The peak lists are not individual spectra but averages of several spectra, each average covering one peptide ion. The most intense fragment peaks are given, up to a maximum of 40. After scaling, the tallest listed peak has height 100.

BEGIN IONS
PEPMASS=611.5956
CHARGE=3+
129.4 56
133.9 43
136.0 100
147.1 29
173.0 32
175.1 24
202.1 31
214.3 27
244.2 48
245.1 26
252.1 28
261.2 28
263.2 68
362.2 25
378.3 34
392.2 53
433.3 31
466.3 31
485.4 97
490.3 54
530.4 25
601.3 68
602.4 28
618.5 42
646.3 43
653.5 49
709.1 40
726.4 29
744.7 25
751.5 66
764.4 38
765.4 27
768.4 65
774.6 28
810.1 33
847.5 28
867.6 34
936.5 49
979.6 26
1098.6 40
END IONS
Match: HNYDAYTTVDYGGDNK (confident)
Mods: none; Formula: C79H109N21O30; Calculated monoisotopic mass: 1831.7649 Da; Bond coverage: 11 of 15; Stretches of unproven order: H1-N2, Y3-D4, G13-D14
Identified fragments: 136.0 (imm Y), 147.1 (y1), 252.1 (b2), 261.2 (y2), 433.3 (y4), 490.3 (y5), 530.4 (b4), 601.3 (b5), 602.4 (b5 iso1), 653.5 (y6), 764.4 (b6), 768.4 (y7), 847.5 (b7-H2O), 867.6 (y8)

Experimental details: Source organism: Zea mays. Fragmentation was carried out by HCD. Fragments were measured at unit resolution, so match them within 0.5 m/z.